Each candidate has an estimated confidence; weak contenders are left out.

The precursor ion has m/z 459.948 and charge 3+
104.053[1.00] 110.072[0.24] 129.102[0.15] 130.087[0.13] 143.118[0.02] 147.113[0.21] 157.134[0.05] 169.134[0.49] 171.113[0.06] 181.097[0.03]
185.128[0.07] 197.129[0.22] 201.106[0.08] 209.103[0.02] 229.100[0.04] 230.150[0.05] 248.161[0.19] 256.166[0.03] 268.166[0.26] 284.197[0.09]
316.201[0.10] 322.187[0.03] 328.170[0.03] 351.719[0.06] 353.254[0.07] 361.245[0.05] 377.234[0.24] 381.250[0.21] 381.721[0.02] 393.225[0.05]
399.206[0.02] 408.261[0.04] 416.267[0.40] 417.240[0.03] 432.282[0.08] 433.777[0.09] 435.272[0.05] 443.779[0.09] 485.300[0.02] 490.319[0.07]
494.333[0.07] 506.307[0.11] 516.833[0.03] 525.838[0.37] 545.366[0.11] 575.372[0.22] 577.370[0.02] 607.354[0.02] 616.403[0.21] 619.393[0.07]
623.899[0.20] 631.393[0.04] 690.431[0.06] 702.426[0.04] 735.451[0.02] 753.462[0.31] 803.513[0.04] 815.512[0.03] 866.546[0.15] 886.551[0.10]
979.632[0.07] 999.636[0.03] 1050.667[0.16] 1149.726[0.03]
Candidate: MPVALIHALALTK
Est. probability: 99%
Lower-ranked matches: -
Mods: none
Molecular formula: C64H112N16O15S
Protein match: Fumarate hydratase class II (fumC, Q7N4H8)
Residues: 40-52
Taxon: Photorhabdus laumondii
Fragment ions: immonium M (104.053), immonium H (110.072), y1-H2O (129.102), y1-NH3 (130.087), VA-CO internal (143.118), y1 (147.113), AL-CO internal (157.134), PV-CO internal (169.134), VA internal (171.113), AL internal (185.128), PV internal (197.129), a2 (201.106), HA internal (209.103), b2 (229.100), y2-H2O (230.150), y2 (248.161), ALA internal (256.166), PVA internal (268.166), VAL internal (284.197), IHA internal (322.187), b3 (328.170), y3 (361.245), y7 2+ (377.234), PVAL internal (381.250), b7 2+ (381.721), HALA internal (393.225), b4 (399.206), y12 3+ (416.267), b8 2+ (417.240), y4 (432.282), y8 2+ (433.777), ALIH internal (435.272), y9 2+ (490.319), PVALI internal (494.333), y10-H2O 2+ (516.833), y10 2+ (525.838), y5 (545.366), y11 2+ (575.372), y6 (616.403), y12 2+ (623.899), PVALIH internal (631.393), y7-H2O (735.451), y7 (753.462), y8 (866.546), y9 (979.632), y10 (1050.667), y11 (1149.726)

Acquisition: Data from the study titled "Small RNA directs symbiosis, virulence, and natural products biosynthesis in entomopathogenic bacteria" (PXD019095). Sample source (organism): Photorhabdus laumondii. Protease for the digest: trypsin. Mass spectrometer: Q Exactive.